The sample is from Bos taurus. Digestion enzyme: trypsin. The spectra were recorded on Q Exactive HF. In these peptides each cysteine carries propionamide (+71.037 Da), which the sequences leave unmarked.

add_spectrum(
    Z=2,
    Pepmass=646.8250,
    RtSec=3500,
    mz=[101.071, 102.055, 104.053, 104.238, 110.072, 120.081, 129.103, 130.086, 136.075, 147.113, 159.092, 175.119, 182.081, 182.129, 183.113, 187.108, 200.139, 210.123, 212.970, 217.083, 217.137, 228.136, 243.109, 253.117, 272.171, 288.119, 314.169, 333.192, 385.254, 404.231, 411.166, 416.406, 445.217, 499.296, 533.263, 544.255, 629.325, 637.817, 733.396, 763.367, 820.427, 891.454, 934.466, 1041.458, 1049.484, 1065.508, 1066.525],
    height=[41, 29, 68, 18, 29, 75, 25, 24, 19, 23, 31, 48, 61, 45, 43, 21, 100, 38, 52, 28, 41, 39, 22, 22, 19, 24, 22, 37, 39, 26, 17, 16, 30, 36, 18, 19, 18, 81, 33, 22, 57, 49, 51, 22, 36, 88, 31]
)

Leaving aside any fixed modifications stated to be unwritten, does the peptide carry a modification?
None to report.

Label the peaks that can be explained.
101.071	a1+
104.053	imm M
120.081	imm F
175.119	y1+
200.139	a2+
210.123	b2-H2O+
228.136	b2+
385.254	y3+
499.296	y4+
533.263	y9++
637.817	prec-H2O++
733.396	y6+
820.427	y7+
934.466	y8+
1065.508	y9+

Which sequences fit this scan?
QVMNSSFNPLR - almost certain

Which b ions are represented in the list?
b2.